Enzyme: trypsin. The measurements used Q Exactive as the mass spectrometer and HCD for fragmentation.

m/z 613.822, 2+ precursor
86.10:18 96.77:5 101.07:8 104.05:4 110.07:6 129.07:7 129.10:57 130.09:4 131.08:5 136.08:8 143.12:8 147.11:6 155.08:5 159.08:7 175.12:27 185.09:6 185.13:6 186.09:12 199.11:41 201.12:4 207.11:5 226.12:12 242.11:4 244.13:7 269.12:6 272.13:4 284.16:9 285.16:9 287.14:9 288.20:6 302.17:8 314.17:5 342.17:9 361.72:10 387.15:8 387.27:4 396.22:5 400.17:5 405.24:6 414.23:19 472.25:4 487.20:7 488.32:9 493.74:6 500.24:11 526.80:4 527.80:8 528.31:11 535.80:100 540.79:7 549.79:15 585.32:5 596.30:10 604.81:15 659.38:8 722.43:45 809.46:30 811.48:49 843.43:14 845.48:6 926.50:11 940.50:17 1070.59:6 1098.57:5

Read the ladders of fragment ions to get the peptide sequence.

With a charge of 2+, the precursor at m/z 613.822 amounts to 1225.629 Da as a neutral molecule.

y ladder (C-terminus first), start = water + proton (19.018):
y1 175.12: +156.10 = R
y2 288.20: +113.08 = L/I
y3 387.27: +99.07 = V
y4 488.32: +101.05 = T
y6 722.43: +234.11 = perhaps A + Y, or F + S, or H + P (order unknown)
y7 809.46: +87.03 = S
y8 940.50: +131.04 = M
y10 1098.57: +158.07 = perhaps A + S, or G + T (order unknown)
From the last y ion up to MH+: 128.07 = perhaps Q, or A + G (order unknown)

From the N-terminus, the b series, with one proton (1.007) as its origin:
b ion 129.07: +128.06 = perhaps Q, or A + G (order unknown)
b ion 186.09: +57.02 = G
b ion 287.14: +101.05 = T

Combined: [128.06]GTMS[234.11]TVLR. These steps give only the mass of each gap. I and L are not distinguished.

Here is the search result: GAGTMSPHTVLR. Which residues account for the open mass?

GA accounts for the 128.06 gap (calc. 128.059).
PH accounts for the 234.11 gap (calc. 234.112).
Peptide mass: 1225.624 Da (calculated).

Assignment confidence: 0.99
Assigned peaks: 722.43 y6, 809.46 y7, 175.12 y1, 86.10 imm. L/I, 940.50 y8, 549.79 y10^2, 604.81 p-H2O^2, 186.09 b3, 361.72 y6^2, 287.14 b4, 488.32 y4, 101.07 a2, 129.07 b2, 540.79 y10-H2O^2, 487.20 b6-H2O, 110.07 imm. H, 288.20 y2, 269.12 b4-H2O, 405.24 y7^2, 400.17 b5-H2O, 1098.57 y10, 387.27 y3, 104.05 imm. M